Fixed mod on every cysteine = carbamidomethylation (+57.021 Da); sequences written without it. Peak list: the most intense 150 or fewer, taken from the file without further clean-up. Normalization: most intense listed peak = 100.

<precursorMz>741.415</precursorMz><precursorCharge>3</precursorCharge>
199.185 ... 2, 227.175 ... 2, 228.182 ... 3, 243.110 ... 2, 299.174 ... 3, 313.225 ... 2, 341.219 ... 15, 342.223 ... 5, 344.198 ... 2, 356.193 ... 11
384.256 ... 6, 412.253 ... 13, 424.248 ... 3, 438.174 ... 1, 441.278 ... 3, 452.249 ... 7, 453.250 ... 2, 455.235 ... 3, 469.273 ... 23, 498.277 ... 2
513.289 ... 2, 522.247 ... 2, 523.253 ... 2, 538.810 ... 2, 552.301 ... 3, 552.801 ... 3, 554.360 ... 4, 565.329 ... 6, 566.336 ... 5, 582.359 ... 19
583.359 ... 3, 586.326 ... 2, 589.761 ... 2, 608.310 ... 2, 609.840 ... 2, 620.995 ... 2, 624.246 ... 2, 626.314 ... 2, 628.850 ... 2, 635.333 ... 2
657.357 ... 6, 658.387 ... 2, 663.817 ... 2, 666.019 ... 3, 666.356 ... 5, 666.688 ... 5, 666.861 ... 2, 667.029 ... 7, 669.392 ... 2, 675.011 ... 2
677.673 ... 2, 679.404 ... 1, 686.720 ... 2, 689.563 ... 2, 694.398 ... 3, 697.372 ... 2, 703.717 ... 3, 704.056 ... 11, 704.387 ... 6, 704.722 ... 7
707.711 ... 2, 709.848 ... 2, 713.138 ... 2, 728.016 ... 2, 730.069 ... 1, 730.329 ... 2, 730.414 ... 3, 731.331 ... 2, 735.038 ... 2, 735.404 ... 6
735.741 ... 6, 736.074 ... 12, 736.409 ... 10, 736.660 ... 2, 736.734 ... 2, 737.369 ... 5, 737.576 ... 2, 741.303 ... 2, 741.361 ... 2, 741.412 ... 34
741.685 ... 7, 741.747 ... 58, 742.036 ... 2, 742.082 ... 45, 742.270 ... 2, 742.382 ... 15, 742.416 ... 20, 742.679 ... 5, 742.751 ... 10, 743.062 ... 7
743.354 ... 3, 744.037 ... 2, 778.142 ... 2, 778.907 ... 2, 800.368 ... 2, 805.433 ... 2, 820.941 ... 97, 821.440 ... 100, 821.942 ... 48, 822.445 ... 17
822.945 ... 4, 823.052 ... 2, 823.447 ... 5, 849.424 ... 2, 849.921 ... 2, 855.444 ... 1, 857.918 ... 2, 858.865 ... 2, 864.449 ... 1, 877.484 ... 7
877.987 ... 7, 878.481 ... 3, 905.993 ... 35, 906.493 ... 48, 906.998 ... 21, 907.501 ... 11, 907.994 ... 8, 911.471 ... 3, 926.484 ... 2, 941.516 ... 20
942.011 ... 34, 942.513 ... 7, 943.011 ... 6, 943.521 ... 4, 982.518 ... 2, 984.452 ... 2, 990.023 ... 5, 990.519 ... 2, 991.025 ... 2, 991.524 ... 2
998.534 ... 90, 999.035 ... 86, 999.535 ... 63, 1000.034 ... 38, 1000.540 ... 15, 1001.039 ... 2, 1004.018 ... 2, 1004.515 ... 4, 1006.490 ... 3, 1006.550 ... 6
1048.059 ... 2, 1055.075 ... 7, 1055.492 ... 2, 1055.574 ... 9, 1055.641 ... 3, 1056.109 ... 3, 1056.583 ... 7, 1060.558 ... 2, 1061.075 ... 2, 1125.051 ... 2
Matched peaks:
735.404	y6
1006.550	y9
628.850	y11++
657.357	y12++
820.941	y15++
877.484	y16++
905.993	y17++
941.516	y18++
998.534	y19++
1055.075	y20++
703.717	y20+++
227.175	b2
341.219	b3
412.253	b4
469.273	b5
582.359	b6
679.404	b7
552.301	b11++
990.023	y19-NH3++
452.249	b5-NH3
565.329	b6-NH3
313.225	a3
384.256	a4
441.278	a5
554.360	a6
741.412	precursor+++
356.193	int LNAG
522.247	int PVMGH
635.333	int PVMGHL
342.223	b3 isotope
453.250	b5-NH3 isotope
552.801	b11++ isotope
583.359	b6 isotope
741.747	precursor+++ isotope
742.082	precursor+++ 2nd isotope
742.416	precursor+++ 3rd isotope
821.440	y15++ isotope
821.942	y15++ 2nd isotope
822.445	y15++ 3rd isotope
877.987	y16++ isotope
906.493	y17++ isotope
906.998	y17++ 2nd isotope
907.501	y17++ 3rd isotope
942.011	y18++ isotope
942.513	y18++ 2nd isotope
943.011	y18++ 3rd isotope
990.519	y19-NH3++ isotope
991.025	y19-NH3++ 2nd isotope
991.524	y19-NH3++ 3rd isotope
999.035	y19++ isotope
999.535	y19++ 2nd isotope
1000.034	y19++ 3rd isotope
1055.574	y20++ isotope
Rank 1: ILNAGIPVMGHLGLTPQSIYK (prob. 99%)
Modified residues: none | Chemical formula: C102H168N26O27S | Calculated monoisotopic mass: 2221.2293 Da | Cleavages seen: 12 of 20 | Source protein: 3-methyl-2-oxobutanoate hydroxymethyltransferase (panB, A0A1G5HJG8) | Location: 135-155 | Measured neutral mass: 2221.223 Da

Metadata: Source species: Flavobacterium sp. F52. Experimental condition: material: whole cells; medium: minimal A medium with glucose. The enzyme used for digestion was trypsin. Analysis was carried out on Orbitrap Fusion.